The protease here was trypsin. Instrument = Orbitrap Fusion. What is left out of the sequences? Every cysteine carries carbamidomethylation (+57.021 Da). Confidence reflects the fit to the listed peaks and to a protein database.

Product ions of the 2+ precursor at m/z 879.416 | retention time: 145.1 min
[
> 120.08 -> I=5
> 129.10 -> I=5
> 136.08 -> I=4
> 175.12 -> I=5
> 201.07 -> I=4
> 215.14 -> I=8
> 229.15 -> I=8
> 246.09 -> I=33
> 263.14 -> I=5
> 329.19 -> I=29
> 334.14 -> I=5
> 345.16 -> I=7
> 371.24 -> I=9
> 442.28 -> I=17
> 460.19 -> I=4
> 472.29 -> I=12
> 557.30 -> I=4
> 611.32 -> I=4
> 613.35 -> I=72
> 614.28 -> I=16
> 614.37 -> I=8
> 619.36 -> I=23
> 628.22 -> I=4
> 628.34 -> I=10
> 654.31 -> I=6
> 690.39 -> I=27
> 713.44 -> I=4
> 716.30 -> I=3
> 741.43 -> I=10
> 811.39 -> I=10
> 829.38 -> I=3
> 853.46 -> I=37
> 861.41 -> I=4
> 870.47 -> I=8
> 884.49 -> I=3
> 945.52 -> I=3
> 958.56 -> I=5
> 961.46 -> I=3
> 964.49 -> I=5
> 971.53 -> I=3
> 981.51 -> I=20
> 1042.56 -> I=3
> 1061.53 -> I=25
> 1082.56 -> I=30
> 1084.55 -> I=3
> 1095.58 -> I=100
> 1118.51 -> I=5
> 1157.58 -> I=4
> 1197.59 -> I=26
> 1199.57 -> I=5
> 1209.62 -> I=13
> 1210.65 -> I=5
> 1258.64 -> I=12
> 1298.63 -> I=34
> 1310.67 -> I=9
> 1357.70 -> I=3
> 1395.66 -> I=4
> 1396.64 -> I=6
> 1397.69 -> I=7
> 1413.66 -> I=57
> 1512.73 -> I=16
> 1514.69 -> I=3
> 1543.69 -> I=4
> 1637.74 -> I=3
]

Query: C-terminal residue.
Arginine, i.e. R.

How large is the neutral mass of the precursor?
1756.817 Da [(m/z − 1.00728) × 2].

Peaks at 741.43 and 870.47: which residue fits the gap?
It works out to 129.04, which fits glutamate (E) (residue mass 129.04).

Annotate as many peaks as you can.
y1+ 175.12
y3+ 329.19
y4+ 442.28
y5+ 557.30
y6+ 628.34
y7+ 741.43
y8+ 870.47
y10+ 1095.58
y11+ 1209.62
y12+ 1310.67
y13+ 1397.69
y6-NH3+ 611.32
y9-NH3+ 981.51
internal-PQELAD 654.31

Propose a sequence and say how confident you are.
SDGTSTNPQELADIPGR
Estimated confidence: near certain, 99%

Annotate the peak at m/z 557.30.
It is y5+ at m/z 557.30: the last 5 residues (DIPGR), charge 1+.

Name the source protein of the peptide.
DUF4853 domain-containing protein (APY09_01980, A0A0V8RYL4), residues 142 to 158.

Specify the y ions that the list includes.
y1, y3, y4, y5, y6, y7, y8, y10, y11, y12 and y13.